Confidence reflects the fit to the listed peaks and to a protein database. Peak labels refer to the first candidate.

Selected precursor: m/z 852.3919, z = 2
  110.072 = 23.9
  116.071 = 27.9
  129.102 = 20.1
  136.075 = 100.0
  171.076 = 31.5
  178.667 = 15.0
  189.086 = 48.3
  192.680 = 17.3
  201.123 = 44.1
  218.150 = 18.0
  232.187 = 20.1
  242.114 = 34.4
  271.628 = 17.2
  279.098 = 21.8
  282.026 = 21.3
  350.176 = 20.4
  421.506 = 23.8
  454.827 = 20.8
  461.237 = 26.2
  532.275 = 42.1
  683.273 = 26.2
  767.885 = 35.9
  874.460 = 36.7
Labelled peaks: 136.075 is immonium Y, 189.086 is b2+, 201.123 is y2-NH3+, 532.275 is y6+, 874.460 is y10+, 242.114 is b3-H2O+, 171.076 is b2-H2O+, 683.273 is b6-H2O+, 461.237 is y5+, 279.098 is int(DY), 129.102 is y1-H2O+, 218.150 is y2+
Putative peptide: STADYYEATVAAGADAK (fairly high)
PTMs: none; Formula: C73H110N18O29; Calculated monoisotopic mass: 1702.7686 Da; Mass error: +0.4 ppm; Bonds covered: 5 of 16; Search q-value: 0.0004; Neutral mass: 1702.769 Da; Residues whose order the peaks leave open: S1-T2, A3-E7, A8-A11, G13-D15, A16-K17

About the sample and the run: The sample comes from Synechococcus elongatus PCC 7942 = FACHB-805. Experimental condition: strain: PCC 7942; material: cells; genotype: sucrose export strain (CscB-SPS); extract: streptavidin-enriched biotinylated proteins; comparison: ManS-APEX2 bait versus parent strain without fusion. Proteolytic enzyme: trypsin. Acquisition was done on Q Exactive. Where isotope peaks gave a fragment's charge, it was converted to its singly charged m/z.